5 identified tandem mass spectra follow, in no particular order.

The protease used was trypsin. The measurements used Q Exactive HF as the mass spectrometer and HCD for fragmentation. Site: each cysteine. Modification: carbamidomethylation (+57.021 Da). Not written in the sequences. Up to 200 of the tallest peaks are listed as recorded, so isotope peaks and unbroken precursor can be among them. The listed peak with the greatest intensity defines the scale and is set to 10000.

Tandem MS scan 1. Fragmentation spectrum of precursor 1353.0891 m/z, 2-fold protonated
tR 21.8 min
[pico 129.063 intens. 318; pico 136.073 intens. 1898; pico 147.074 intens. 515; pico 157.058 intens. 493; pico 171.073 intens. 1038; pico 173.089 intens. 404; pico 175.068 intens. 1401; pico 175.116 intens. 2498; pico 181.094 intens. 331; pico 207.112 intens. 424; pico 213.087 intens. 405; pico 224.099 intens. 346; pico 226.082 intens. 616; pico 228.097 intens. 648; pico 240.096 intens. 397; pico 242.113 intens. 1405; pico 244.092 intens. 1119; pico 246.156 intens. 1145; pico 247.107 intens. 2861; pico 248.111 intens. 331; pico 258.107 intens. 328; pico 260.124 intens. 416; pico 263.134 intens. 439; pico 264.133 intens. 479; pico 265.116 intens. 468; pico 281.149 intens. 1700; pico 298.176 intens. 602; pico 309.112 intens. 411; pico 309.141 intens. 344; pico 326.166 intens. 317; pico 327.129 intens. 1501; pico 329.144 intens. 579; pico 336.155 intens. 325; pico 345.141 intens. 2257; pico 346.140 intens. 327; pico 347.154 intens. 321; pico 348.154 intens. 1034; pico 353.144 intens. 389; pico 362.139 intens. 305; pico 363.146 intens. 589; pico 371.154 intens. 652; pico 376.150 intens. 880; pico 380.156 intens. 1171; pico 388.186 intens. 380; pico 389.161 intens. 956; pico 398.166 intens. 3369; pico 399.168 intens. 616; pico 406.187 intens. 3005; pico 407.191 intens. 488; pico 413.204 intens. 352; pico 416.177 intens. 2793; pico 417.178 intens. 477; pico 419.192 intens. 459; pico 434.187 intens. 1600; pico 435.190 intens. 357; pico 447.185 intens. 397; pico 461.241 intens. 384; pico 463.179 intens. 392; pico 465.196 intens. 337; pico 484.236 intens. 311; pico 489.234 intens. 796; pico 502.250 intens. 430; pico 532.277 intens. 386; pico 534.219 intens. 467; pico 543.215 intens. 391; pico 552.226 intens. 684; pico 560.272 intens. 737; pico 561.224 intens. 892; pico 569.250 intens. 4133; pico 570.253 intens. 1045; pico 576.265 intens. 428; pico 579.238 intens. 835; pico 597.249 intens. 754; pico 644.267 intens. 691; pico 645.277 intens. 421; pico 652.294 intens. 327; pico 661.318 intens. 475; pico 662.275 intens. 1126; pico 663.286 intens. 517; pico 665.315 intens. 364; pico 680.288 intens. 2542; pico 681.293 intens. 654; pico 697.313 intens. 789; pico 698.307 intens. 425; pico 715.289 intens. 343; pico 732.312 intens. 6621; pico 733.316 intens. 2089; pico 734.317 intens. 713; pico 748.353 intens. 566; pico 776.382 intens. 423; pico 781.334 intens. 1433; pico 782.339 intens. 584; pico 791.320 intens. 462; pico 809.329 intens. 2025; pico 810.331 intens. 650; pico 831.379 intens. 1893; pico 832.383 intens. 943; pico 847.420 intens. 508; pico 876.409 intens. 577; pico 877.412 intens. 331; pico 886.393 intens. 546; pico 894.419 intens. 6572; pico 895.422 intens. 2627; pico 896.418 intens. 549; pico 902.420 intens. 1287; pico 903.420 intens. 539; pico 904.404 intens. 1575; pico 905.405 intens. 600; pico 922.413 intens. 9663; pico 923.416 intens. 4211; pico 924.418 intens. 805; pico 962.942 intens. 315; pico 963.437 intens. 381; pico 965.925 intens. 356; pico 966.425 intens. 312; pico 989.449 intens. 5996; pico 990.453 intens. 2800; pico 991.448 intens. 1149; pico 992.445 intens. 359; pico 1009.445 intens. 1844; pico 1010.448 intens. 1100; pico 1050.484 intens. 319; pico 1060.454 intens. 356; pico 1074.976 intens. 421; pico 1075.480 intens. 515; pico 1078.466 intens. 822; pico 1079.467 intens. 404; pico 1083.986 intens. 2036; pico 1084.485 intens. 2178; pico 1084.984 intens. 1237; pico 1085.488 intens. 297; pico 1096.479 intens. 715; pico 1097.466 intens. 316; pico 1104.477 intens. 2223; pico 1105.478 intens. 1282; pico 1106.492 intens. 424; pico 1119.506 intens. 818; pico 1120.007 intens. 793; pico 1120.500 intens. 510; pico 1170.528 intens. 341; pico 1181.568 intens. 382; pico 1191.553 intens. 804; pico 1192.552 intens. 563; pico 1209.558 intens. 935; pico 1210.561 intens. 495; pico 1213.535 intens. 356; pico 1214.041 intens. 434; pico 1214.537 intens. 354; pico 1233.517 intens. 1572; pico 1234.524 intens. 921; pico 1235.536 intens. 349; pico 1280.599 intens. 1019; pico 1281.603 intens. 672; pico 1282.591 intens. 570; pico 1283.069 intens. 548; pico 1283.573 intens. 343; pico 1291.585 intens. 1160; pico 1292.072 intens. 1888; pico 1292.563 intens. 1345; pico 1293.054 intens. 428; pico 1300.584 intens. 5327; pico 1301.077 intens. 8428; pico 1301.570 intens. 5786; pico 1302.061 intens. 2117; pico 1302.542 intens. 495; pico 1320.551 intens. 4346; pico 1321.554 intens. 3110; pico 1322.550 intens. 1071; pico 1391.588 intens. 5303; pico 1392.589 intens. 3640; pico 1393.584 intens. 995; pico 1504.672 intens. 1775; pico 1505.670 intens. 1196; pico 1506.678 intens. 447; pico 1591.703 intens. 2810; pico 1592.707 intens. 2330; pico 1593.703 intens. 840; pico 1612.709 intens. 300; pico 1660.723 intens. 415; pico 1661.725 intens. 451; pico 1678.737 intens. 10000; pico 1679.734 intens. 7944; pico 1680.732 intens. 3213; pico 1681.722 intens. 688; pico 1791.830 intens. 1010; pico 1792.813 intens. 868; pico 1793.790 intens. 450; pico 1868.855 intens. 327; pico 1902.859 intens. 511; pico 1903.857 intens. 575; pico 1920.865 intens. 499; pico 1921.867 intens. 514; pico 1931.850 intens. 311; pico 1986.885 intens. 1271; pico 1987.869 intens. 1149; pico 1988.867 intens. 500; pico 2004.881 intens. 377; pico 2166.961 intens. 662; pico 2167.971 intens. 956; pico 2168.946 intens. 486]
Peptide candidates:
1. SSSTAYMELNSLTSEDSAVYYCAR	very strong, 99%
Assignments:
136.073	immonium Y
147.074	a2
157.058	b2-H2O
242.113	STA-H2O internal
244.092	b3-H2O
246.156	y2
260.124	STA internal
336.155	TAY internal
345.141	b4-H2O
347.154	SSTA internal
389.161	y3-NH3
406.187	y3
407.191	y3+i
416.177	b5-H2O
417.178	b5-H2O+i
434.187	b5
435.190	b5+i
552.226	y4-NH3
569.250	y4
570.253	y4+i
579.238	b6-H2O
597.249	b6
715.289	y5-NH3
732.312	y5
733.316	y5+i
734.317	y5+2i
831.379	y6
832.383	y6+i
902.420	y7
903.420	y7+i
989.449	y8
990.453	y8+i
991.448	y8+2i
992.445	y8+3i
1104.477	y9
1105.478	y9+i
1213.535	y21-H2O^2
1214.041	y21-H2O^2+i
1214.537	y21-H2O^2+2i
1233.517	y10
1234.524	y10+i
1235.536	y10+2i
1302.542	y11-H2O
1320.551	y11
1321.554	y11+i
1322.550	y11+2i

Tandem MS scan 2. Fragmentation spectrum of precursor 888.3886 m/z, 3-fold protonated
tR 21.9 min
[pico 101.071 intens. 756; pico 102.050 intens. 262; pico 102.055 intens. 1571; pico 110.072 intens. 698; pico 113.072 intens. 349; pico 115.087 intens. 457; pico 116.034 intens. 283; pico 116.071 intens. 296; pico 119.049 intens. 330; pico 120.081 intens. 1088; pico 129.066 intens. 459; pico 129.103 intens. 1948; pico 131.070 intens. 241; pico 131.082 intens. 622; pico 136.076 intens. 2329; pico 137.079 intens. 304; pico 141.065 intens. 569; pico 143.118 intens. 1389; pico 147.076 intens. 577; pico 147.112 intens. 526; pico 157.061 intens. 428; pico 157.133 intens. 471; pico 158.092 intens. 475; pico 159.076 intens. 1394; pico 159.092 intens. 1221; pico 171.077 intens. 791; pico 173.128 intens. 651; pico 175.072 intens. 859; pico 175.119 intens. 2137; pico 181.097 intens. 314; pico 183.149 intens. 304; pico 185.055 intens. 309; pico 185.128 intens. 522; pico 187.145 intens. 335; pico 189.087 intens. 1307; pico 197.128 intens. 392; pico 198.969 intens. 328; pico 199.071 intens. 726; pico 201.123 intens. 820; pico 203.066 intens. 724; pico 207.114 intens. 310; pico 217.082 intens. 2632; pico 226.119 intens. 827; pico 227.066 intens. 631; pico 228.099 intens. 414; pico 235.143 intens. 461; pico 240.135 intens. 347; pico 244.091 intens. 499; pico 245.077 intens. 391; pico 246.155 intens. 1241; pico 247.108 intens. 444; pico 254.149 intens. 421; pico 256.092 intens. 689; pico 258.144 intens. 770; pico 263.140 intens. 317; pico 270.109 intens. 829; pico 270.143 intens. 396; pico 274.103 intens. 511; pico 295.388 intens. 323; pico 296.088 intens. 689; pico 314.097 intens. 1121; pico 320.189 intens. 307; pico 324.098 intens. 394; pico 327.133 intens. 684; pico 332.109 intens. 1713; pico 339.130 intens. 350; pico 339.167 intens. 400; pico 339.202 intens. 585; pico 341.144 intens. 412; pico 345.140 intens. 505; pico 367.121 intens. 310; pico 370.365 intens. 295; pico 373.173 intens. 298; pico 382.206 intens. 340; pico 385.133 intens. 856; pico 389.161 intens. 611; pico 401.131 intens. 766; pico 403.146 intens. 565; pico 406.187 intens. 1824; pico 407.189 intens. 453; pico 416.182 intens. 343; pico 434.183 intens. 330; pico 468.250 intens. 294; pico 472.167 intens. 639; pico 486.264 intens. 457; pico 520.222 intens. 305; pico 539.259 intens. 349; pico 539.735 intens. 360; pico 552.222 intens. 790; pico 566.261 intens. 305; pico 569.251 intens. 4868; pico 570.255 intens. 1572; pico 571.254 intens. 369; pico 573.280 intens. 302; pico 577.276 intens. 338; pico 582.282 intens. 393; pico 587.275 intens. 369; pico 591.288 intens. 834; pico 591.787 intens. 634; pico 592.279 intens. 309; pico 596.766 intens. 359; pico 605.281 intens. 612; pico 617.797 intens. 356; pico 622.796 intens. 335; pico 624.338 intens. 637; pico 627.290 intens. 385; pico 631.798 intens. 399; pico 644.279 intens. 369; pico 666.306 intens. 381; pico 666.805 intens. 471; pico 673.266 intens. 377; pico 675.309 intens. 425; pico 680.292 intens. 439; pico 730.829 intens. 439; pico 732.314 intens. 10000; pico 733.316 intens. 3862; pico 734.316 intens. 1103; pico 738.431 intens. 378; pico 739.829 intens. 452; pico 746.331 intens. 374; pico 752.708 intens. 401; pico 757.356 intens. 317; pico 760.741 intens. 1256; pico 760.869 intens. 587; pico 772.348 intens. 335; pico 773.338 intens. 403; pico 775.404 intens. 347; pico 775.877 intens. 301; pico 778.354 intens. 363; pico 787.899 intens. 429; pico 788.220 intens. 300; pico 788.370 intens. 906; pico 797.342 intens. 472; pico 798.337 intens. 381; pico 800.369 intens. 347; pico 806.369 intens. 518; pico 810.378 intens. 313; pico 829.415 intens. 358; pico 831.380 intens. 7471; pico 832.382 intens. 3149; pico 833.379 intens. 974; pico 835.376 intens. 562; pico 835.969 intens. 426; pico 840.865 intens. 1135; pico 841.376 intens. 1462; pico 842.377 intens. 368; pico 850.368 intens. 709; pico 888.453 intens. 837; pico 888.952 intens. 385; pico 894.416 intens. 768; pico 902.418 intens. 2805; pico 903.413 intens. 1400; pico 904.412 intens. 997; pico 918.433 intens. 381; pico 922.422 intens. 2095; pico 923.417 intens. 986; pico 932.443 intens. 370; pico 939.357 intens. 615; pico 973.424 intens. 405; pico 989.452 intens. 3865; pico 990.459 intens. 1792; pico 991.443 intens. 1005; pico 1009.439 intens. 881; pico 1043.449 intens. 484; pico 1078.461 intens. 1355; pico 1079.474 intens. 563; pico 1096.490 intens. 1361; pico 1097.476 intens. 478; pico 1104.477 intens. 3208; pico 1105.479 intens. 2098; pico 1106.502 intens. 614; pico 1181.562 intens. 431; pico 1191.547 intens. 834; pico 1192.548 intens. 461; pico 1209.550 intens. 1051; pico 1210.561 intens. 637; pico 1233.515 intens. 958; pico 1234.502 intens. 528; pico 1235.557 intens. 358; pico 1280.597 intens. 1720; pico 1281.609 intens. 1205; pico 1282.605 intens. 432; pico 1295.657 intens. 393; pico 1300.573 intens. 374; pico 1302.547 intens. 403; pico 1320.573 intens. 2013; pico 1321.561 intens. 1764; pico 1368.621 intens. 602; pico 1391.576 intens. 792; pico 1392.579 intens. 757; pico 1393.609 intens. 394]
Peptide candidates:
1. SSSTAYM(+15.99)QLSSLASEDSAVYYCAR	very strong, 99%
Assignments:
101.071	immonium Q
102.055	immonium E
131.082	AS-CO internal
136.076	immonium Y
137.079	immonium Y+i
141.065	AS-H2O internal
147.076	a2
157.061	b2-H2O
157.133	LA-CO internal
158.092	y1-NH3
159.076	AS internal
171.077	ST-H2O internal
173.128	LS-CO internal
175.072	b2
175.119	y1
185.055	DS-H2O internal
185.128	LA internal
189.087	ST internal
199.071	SE-H2O internal
201.123	LS internal
203.066	DS internal
217.082	SE internal
227.066	ED-H2O internal
235.143	VY-CO internal
240.135	SAV-H2O internal
244.091	b3-H2O
245.077	ED internal
246.155	y2
256.092	DSA-H2O internal
258.144	SAV internal
263.140	VY internal
274.103	DSA internal
314.097	SED-H2O internal
327.133	YY internal
332.109	SED internal
345.140	b4-H2O
373.173	DSAV internal
389.161	y3-NH3
403.146	ASED internal
406.187	y3
407.189	y3+i
416.182	b5-H2O
552.222	y4-NH3
569.251	y4
570.255	y4+i
571.254	y4+2i
680.292	b7-CH4SO
732.314	y5
733.316	y5+i
734.316	y5+2i
831.380	y6
832.382	y6+i
833.379	y6+2i
902.418	y7
989.452	y8
990.459	y8+i
1104.477	y9
1105.479	y9+i
1233.515	y10
1302.547	y11-H2O

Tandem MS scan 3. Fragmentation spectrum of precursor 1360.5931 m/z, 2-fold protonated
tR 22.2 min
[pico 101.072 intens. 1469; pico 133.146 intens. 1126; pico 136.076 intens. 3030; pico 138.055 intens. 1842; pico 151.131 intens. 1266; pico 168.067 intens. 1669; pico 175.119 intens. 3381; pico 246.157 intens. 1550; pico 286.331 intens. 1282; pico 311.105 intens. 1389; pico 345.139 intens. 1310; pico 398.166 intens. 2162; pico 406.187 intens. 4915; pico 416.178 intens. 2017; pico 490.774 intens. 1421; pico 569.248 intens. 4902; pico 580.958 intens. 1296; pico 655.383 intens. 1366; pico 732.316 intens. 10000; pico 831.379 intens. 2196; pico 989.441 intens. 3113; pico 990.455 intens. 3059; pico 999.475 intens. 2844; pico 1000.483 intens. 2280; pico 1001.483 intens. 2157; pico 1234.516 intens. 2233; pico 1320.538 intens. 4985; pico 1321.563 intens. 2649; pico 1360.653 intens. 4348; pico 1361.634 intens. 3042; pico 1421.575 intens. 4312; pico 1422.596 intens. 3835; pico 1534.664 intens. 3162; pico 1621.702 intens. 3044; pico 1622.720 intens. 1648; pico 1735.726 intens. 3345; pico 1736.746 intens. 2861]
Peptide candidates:
1. SSSTAYM(+15.99)QLNSLTSEDSAVYYCAR	very strong, 99%
Assignments:
101.072	immonium Q
136.076	immonium Y
175.119	y1
246.157	y2
311.105	YM(+15.99) internal
345.139	b4-H2O
406.187	y3
416.178	b5-H2O
569.248	y4
732.316	y5
831.379	y6
989.441	y8
1320.538	y11
1421.575	y12
1534.664	y13
1621.702	y14
1735.726	y15

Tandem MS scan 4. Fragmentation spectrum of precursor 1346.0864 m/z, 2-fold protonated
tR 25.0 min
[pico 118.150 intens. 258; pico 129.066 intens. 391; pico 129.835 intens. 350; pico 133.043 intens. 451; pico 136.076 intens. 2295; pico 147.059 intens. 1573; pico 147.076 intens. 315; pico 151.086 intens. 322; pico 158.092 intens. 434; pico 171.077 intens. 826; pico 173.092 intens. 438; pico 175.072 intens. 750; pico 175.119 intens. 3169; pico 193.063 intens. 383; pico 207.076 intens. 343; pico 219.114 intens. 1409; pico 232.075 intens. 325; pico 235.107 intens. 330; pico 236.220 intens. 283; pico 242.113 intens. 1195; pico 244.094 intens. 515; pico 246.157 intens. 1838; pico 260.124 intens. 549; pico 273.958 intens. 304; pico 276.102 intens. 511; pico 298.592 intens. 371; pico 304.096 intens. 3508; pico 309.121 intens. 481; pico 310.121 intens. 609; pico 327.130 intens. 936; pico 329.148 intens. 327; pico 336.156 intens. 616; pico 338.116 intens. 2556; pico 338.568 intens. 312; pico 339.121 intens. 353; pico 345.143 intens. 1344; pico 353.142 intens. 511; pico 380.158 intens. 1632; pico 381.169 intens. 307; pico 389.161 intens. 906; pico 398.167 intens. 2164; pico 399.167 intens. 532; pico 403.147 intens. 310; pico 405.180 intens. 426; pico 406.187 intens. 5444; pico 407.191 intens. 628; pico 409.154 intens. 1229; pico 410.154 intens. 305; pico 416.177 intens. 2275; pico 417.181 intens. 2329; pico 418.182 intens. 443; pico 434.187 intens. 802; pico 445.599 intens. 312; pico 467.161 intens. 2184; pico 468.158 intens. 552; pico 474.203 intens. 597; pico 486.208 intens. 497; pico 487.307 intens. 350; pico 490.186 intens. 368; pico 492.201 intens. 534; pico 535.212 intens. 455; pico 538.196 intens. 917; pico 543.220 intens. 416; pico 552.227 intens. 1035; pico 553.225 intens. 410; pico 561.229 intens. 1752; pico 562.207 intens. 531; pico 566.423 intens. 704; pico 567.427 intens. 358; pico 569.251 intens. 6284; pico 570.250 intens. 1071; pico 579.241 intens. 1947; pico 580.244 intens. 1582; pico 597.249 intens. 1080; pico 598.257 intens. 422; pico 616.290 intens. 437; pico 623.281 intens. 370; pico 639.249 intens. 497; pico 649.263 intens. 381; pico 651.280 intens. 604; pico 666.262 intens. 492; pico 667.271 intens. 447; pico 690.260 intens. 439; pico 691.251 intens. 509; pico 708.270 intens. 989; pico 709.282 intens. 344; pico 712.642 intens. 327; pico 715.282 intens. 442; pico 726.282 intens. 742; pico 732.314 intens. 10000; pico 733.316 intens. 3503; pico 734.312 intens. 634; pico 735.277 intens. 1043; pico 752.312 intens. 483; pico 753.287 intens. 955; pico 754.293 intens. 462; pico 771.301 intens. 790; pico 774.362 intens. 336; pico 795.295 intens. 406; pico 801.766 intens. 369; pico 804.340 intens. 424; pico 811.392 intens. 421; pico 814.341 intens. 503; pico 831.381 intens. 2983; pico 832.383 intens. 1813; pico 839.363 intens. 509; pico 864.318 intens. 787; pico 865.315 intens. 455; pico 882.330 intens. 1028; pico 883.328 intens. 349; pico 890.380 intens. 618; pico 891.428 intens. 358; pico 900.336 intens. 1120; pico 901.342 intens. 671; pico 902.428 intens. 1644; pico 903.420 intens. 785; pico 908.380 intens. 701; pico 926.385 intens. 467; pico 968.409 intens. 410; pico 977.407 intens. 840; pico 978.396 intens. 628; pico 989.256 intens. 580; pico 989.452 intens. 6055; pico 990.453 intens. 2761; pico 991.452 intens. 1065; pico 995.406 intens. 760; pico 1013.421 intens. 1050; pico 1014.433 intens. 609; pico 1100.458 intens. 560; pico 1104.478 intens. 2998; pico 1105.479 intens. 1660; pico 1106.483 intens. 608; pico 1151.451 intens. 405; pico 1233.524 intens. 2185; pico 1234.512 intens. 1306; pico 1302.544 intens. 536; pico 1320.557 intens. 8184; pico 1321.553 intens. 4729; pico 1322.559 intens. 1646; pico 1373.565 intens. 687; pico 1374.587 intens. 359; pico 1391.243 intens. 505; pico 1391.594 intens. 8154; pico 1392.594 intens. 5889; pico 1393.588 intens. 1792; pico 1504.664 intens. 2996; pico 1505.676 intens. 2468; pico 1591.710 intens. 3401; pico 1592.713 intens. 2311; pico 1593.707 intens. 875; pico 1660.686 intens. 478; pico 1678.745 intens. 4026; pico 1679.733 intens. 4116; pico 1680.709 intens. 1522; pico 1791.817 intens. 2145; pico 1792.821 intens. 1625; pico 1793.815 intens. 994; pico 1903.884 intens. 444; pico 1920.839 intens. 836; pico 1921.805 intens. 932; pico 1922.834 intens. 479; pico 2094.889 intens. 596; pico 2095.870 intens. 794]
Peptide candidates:
1. SSSTAYM(+15.99)QLNSLASEDSAVYYCAR with an M+1 precursor	strong, 90%
Assignments:
133.043	immonium C(cam)
136.076	immonium Y
147.076	a2
158.092	y1-NH3
173.092	TA internal
175.072	b2
175.119	y1
232.075	CA internal
235.107	AY internal
242.113	STA-H2O internal
244.094	b3-H2O
246.157	y2
260.124	STA internal
276.102	M(+15.99)Q internal
336.156	TAY internal
345.143	b4-H2O
389.161	y3-NH3
403.147	ASED internal
406.187	y3
407.191	y3+i
416.177	b5-H2O
434.187	b5
552.227	y4-NH3
569.251	y4
570.250	y4+i
579.241	b6-H2O
580.244	b6-H2O+i
597.249	b6
598.257	b6+i
715.282	y5-NH3
726.282	b7-H2O
732.314	y5
733.316	y5+i
831.381	y6
832.383	y6+i
902.428	y7
968.409	b9-NH3
989.452	y8
990.453	y8+i
991.452	y8+2i
1104.478	y9
1105.479	y9+i
1106.483	y9+2i
1233.524	y10
1302.544	y11-H2O
1320.557	y11
1321.553	y11+i
1322.559	y11+2i
1391.594	y12
1392.594	y12+i
1393.588	y12+2i
1504.664	y13
1505.676	y13+i
1591.710	y14
1592.713	y14+i
1593.707	y14+2i

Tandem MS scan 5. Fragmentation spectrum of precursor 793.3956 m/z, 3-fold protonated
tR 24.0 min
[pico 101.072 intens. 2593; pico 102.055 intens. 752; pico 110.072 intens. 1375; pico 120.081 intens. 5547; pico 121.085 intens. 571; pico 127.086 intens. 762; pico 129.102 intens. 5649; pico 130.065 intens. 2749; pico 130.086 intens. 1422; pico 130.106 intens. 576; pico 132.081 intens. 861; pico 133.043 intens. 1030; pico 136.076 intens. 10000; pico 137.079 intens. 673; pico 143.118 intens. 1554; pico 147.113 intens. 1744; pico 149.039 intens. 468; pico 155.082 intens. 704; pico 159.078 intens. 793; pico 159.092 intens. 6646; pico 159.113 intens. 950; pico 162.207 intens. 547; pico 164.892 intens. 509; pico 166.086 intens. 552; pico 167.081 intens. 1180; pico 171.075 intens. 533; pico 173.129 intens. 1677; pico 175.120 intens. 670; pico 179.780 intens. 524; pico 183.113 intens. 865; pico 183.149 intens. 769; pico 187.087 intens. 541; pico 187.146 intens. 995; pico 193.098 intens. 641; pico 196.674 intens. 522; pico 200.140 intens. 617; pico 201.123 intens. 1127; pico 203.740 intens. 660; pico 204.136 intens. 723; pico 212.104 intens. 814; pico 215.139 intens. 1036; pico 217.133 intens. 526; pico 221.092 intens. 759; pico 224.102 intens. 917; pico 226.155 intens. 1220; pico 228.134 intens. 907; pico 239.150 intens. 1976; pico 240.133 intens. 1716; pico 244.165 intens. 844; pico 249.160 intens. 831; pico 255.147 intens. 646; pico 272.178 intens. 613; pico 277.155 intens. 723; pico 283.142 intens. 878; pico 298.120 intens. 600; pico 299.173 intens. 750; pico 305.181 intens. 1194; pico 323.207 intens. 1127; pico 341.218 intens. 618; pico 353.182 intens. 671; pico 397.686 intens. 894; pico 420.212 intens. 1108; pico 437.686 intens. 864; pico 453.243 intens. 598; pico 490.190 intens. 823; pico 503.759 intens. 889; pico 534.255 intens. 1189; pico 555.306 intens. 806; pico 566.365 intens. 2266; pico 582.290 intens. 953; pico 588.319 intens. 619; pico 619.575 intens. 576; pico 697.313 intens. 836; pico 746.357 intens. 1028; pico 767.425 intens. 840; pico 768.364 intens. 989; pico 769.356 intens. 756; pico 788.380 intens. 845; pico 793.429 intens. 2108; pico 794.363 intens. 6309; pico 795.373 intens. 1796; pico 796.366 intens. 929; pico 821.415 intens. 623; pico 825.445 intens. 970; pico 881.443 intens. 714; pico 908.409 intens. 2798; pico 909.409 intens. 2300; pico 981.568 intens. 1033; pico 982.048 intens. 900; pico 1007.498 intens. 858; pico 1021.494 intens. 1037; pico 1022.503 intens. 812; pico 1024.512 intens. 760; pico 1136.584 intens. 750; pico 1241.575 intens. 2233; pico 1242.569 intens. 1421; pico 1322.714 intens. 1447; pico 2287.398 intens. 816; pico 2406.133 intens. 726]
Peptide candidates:
1. QKPGQGLEWIGYINPYNDGTK	very strong, 99%
Assignments:
101.072	a1
102.055	immonium E
127.086	PG-CO internal
129.102	y1-H2O
130.086	y1-NH3
130.106	y1-H2O+i
136.076	immonium Y
137.079	immonium Y+i
147.113	y1
155.082	PG internal
159.092	immonium W
193.098	GY-CO internal
200.140	IN-CO internal
212.104	NP internal
221.092	GY internal
226.155	KP internal
228.134	IN internal
239.150	b2-H2O
240.133	b2-NH3
249.160	YI-CO internal
277.155	YI internal
283.142	PGQ internal
299.173	QGL internal
305.181	y3
397.686	y7^2
420.212	y4
453.243	PGQGL internal
490.190	PYND internal
503.759	b9-H2O^2
534.255	y5
582.290	PGQGLE internal
697.313	y6
821.415	b8-NH3
908.409	y8
909.409	y8+i
1007.498	b9-NH3
1021.494	y9
1022.503	y9+i
1024.512	b9
1241.575	y11
1242.569	y11+i